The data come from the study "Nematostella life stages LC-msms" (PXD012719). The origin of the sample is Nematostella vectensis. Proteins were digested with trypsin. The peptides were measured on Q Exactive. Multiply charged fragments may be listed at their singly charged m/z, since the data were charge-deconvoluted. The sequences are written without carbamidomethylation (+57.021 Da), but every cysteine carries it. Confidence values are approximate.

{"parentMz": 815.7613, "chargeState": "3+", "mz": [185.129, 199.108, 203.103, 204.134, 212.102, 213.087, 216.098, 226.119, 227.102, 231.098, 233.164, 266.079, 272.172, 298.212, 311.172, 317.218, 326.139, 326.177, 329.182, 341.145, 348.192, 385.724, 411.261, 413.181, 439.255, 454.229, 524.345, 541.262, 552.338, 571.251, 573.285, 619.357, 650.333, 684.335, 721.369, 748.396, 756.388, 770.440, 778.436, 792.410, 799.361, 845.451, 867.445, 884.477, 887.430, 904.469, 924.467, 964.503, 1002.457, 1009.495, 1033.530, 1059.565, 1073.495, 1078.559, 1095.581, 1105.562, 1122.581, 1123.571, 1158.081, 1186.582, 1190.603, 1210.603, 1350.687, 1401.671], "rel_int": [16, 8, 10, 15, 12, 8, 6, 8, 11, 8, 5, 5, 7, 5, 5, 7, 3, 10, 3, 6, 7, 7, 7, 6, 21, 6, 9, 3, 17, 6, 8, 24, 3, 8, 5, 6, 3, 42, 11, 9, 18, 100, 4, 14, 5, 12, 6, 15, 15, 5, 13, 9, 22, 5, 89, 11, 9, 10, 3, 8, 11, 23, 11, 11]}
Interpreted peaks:
- 204.134: y2
- 317.218: y3
- 770.440: y7
- 385.724: y7^2+
- 884.477: y8
- 1095.581: y10
- 1210.603: y11
- 439.255: b4
- 552.338: b5
- 778.436: b7
- 964.503: b8
- 1122.581: b10
- 1350.687: b12
- 1078.559: y10-NH3
- 1158.081: y21-NH3^2+
- 1033.530: b9-H2O
- 411.261: a4
- 524.345: a5
- 341.145: internal NPE
- 413.181: internal PEW
- 454.229: internal PENL
- 571.251: internal PEWSA
- 684.335: internal PEWSAI
Possible peptides: {"LPDILPEWSAIDPNNPENLLGK": 0.99}
Chemical formula: C111H173N27O35
Calculated monoisotopic mass: 2444.2587 Da
Error: +1.4 ppm
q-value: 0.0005